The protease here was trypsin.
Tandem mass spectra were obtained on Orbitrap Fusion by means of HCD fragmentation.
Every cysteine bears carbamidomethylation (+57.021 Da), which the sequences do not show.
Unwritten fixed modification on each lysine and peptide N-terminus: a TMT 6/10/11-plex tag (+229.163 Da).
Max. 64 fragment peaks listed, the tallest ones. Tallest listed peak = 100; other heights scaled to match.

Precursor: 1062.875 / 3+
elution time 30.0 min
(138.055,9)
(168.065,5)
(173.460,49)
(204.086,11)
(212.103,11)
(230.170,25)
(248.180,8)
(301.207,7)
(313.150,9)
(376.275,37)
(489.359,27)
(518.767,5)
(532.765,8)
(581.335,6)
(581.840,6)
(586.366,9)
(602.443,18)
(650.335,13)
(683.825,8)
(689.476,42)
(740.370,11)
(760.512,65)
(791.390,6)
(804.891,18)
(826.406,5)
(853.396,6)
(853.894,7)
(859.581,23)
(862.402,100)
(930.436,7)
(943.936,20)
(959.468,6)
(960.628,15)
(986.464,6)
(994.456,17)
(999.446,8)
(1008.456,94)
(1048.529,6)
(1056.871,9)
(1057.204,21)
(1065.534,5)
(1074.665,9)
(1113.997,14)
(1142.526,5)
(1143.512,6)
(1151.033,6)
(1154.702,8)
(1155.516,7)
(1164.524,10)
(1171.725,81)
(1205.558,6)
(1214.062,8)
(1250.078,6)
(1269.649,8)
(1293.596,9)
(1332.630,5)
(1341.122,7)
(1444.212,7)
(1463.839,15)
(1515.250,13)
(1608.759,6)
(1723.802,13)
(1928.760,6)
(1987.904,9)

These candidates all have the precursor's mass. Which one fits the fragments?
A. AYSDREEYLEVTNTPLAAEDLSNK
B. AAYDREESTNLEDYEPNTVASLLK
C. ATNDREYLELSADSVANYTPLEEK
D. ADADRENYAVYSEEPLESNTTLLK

Select B (AAYDREESTNLEDYEPNTVASLLK).

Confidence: high
What each peak is:
- PN internal, 212.10
- tag ion, 230.17
- b(1), 301.21
- PNT internal, 313.15
- y(1), 376.28
- y(2), 489.36
- b(7)++, 532.77
- y(9)++, 586.37
- y(3), 602.44
- b(4), 650.34
- b(10)++, 683.83
- y(4), 689.48
- b(11)++, 740.37
- y(5), 760.51
- b(12)++, 804.89
- b(13)-H2O++, 853.40
- b(13)-NH3++, 853.89
- y(6), 859.58
- b(13)++, 862.40
- b(14)++, 943.94
- y(7), 960.63
- b(15)-H2O++, 999.45
- b(15)++, 1008.46
- precursor-H2O+++, 1056.87
- precursor-NH3+++, 1057.20
- y(8), 1074.67
- b(17)++, 1114.00
- y(9)-NH3, 1154.70
- b(18)-H2O++, 1155.52
- b(18)++, 1164.52
- y(9), 1171.73
- b(19)-NH3++, 1205.56
- b(19)++, 1214.06
- b(22)-NH3++, 1341.12
- y(11), 1463.84
- b(12), 1608.76
- b(13), 1723.80